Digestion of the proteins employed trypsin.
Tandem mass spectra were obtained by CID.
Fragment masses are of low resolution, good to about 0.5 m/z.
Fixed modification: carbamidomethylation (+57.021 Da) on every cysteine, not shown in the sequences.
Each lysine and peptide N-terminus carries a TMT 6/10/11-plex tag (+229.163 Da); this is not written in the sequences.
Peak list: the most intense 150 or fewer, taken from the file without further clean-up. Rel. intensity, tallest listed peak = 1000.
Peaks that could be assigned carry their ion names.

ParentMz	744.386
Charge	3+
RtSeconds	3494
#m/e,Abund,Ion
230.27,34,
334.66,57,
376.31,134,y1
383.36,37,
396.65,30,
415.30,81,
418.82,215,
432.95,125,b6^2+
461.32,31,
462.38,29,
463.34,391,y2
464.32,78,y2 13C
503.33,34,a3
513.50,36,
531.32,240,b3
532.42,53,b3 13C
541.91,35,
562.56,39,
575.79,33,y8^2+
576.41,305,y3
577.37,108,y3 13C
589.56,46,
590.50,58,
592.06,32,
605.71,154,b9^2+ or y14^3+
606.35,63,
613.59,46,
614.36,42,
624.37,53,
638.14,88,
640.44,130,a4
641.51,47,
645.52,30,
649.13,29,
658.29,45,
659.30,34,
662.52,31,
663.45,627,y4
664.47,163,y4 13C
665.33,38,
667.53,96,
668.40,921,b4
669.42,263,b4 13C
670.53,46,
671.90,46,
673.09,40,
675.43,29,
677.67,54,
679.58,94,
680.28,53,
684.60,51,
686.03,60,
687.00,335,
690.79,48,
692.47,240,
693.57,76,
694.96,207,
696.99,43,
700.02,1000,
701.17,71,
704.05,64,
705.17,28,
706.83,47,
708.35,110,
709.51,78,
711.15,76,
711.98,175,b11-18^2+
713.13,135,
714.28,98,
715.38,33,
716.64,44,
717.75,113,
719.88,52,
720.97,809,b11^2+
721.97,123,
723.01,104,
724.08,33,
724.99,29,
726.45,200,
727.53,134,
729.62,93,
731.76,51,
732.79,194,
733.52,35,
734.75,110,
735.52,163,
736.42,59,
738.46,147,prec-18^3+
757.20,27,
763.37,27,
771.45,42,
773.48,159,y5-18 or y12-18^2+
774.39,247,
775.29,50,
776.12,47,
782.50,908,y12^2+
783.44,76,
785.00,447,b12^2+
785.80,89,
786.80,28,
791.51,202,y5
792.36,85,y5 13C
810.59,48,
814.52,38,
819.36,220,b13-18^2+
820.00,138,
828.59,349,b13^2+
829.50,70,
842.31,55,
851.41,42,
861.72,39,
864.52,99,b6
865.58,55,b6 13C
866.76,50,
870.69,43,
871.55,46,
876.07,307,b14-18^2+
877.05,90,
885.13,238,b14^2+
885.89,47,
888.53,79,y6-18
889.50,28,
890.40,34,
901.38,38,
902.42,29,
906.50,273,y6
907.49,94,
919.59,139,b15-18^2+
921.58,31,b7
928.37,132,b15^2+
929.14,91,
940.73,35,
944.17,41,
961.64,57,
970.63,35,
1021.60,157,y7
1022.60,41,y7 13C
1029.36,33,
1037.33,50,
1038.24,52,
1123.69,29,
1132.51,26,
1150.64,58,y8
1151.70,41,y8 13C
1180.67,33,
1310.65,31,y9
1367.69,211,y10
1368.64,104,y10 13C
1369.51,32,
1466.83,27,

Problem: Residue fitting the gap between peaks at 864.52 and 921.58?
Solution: The gap comes to 57.06. The residue that fits is glycine (G), residue mass 57.02.

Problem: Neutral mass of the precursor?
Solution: Computed: 2230.136 Da. Method: (m/z − 1.00728) × 3.

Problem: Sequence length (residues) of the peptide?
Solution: 16 amino acid residues.

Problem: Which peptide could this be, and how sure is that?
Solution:
1) STLHPVGCEDDQSLSK 0.99

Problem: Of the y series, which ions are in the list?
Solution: y1, y2, y3, y4, y5, y6, y7, y8, y9, y10 and y12.

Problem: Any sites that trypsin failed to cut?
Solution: Missed cleavages: none.

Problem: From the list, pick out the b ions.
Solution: b3, b4, b6, b7, b11, b12, b13, b14 and b15.

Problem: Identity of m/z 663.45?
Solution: The m/z 663.45 peak is y4, meaning the last 4 residues (SLSK), charge 1+.